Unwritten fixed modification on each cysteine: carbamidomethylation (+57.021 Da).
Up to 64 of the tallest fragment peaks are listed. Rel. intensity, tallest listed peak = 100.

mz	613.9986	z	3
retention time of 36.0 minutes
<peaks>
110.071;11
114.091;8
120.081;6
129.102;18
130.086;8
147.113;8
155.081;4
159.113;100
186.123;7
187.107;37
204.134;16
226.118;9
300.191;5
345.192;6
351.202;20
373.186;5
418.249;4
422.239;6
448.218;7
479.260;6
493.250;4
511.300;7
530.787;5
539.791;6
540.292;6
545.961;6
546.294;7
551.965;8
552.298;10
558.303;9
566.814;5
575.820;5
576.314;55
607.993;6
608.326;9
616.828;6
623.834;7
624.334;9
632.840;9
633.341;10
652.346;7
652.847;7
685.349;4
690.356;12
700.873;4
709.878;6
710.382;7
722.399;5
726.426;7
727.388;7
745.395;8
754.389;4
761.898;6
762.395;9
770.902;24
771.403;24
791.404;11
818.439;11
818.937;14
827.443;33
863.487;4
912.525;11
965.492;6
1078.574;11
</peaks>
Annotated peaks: y1+ at 147.113, y2+ at 204.134, y3+ at 351.202, y4+ at 422.239, y5+ at 479.260, y6+ at 576.314, y7+ at 690.356, y8+ at 791.404, y13++ at 727.388, y14++ at 770.902, y15++ at 827.443, y15+++ at 551.965, b2+ at 187.107, b3+ at 300.191, b8+ at 912.525, b10++ at 575.820, b11++ at 632.840, b13++ at 709.878, b14++ at 745.395, b15++ at 818.937, y1-H2O+ at 129.102, y1-NH3+ at 130.086, y2-H2O+ at 186.123, y14-H2O++ at 761.898, y14-NH3++ at 762.395, y15-H2O++ at 818.439, b10-H2O++ at 566.814, b11-H2O++ at 623.834, b13-H2O++ at 700.873, a2+ at 159.113, p-H2O+++ at 607.993, p-NH3+++ at 608.326, int PG at 155.081, int PGA at 226.118, int PGAF at 373.186, imm(H) at 110.071, imm(F) at 120.081, y15+++ 13C at 552.298, b11-H2O++ 13C at 624.334, b11++ 13C at 633.341, b13++ 13C at 710.382, y14++ 13C at 771.403
Top hit: SVLSIRQQHTNPGAFGK
Certainty: 0.99
Elemental formula: C80H130N26O24 | Calculated mass: 1838.9751 Da | Error: -0.6 ppm | Organism: Homo sapiens | Measured neutral mass: 1838.974 Da

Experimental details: The sample derives from Homo sapiens. Enzyme: trypsin. The spectra were recorded with HCD fragmentation.